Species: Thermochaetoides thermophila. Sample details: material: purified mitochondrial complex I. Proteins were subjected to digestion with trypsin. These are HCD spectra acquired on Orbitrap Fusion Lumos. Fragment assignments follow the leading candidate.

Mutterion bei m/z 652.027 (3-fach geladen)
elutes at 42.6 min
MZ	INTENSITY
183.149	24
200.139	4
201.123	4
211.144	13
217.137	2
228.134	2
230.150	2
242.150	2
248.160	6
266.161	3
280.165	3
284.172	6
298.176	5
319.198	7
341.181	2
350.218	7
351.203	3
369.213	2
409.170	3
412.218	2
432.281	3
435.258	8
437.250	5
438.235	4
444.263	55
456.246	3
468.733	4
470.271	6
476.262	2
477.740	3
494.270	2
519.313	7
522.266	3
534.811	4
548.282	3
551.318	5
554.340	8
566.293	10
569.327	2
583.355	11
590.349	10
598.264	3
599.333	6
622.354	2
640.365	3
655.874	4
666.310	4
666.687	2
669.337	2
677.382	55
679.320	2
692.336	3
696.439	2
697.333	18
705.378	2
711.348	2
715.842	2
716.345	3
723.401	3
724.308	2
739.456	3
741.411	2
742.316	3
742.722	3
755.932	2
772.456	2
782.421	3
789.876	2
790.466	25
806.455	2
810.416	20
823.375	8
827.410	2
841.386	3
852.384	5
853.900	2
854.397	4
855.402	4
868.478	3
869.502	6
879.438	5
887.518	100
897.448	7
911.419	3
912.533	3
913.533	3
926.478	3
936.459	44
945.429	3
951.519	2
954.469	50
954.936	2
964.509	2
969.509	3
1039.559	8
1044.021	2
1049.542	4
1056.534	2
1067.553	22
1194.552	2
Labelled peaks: 248.160 = y2 | 319.198 = y3 | 432.281 = y4 | 519.313 = y5 | 590.349 = y6 | 677.382 = y7 | 790.466 = y8 | 887.518 = y9 | 444.263 = y9 2+ | 350.218 = b3 | 437.250 = b4 | 566.293 = b5 | 697.333 = b6 | 810.416 = b7 | 897.448 = b8 | 954.469 = b9 | 477.740 = b9 2+ | 1067.553 = b10 | 230.150 = y2-H2O | 772.456 = y8-H2O | 869.502 = y9-H2O | 435.258 = y9-H2O 2+ | 548.282 = b5-H2O | 679.320 = b6-H2O | 879.438 = b8-H2O | 936.459 = b9-H2O | 468.733 = b9-H2O 2+ | 1049.542 = b10-H2O | 669.337 = a6 | 782.421 = a7 | 926.478 = a9 | 1039.559 = a10 | 183.149 = int(LP-CO) | 201.123 = int(LS) | 211.144 = int(LP) | 280.165 = int(PLS-H2O) | 298.176 = int(PLS) | 369.213 = int(PLSA) | 456.246 = int(PLSAS) | 569.327 = int(PLSASI)
Match: VLHSEMLSGLPLSASIATK [99%]
Monoisotopic mass: 1953.0605 Da | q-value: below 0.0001 | Precursor neutral mass: 1953.059 Da